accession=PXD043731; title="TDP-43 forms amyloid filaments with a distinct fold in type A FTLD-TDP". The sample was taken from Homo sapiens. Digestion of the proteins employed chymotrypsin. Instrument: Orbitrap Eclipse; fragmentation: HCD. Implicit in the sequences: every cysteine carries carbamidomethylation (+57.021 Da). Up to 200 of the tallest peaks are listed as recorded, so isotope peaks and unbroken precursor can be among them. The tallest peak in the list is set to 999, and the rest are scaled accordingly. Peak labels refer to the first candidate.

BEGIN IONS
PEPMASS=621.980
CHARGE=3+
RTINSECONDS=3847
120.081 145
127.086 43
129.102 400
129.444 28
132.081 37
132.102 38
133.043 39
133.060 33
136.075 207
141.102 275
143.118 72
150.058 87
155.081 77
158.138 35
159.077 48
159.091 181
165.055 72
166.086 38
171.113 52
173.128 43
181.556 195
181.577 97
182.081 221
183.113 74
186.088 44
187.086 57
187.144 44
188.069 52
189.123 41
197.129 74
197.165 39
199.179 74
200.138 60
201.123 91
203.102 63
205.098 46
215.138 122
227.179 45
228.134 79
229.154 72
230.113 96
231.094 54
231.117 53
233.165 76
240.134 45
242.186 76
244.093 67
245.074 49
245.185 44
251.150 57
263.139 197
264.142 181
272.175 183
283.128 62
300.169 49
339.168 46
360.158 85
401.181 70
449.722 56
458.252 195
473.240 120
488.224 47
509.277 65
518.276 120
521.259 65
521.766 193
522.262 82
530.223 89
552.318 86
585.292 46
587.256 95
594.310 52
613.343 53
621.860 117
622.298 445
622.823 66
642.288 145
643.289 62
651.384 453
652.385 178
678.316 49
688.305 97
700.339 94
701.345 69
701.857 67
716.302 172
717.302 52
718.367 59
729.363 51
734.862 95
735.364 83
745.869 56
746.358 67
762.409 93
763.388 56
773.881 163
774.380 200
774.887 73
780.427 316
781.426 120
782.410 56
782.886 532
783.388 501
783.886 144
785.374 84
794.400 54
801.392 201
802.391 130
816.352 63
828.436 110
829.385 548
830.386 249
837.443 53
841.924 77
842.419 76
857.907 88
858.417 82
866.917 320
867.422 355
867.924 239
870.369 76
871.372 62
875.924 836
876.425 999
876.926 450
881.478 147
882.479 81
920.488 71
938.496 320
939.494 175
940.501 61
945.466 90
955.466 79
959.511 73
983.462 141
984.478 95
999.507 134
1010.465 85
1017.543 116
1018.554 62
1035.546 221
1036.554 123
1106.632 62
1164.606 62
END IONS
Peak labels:
182.08  y1
283.13  y2
552.32  y4
651.38  y5
780.43  y6
881.48  y7
938.50  y8
1035.55  y9
518.28  y9++
1164.61  y10
718.37  y12++
782.89  y13++
522.26  y13+++
875.92  y14++
300.17  b2
700.34  b5
829.39  b6
983.46  b8
734.86  b12++
841.92  b14++
762.41  y6-H2O
763.39  y6-NH3
920.49  y8-H2O
1017.54  y9-H2O
509.28  y9-H2O++
773.88  y13-H2O++
774.38  y13-NH3++
866.92  y14-H2O++
782.41  b13-H2O++
272.18  a2
801.39  a6
955.47  a8
127.09  int(PG-CO)
155.08  int(PG)
159.08  int(GT)
187.14  int(IT-CO)
197.13  int(IT-H2O)
215.14  int(IT)
401.18  int(ERD)
530.22  int(ERDE)
587.26  int(WERD)
136.08  imm Y
159.09  imm W
652.39  y5 M+1
701.35  b5 M+1
735.36  b12++ M+1
774.89  y13-NH3++ M+1
781.43  y6 M+1
783.39  y13++ M+1
783.89  y13++ M+2
802.39  a6 M+1
830.39  b6 M+1
842.42  b14++ M+1
867.42  y14-H2O++ M+1
867.92  y14-H2O++ M+2
876.43  y14++ M+1
876.93  y14++ M+2
882.48  y7 M+1
939.49  y8 M+1
940.50  y8 M+2
1018.55  y9-H2O M+1
1036.55  y9 M+1
Likeliest peptide: IWERDEPGTEVRITY (confidence 99%)
Chemical formula: C83H126N22O27; Calculated monoisotopic mass: 1862.9163 Da; Matched intensity: 61%; Cleavages seen: 13 of 14; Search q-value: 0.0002; Organism: Homo sapiens; Precursor neutral mass: 1862.918 Da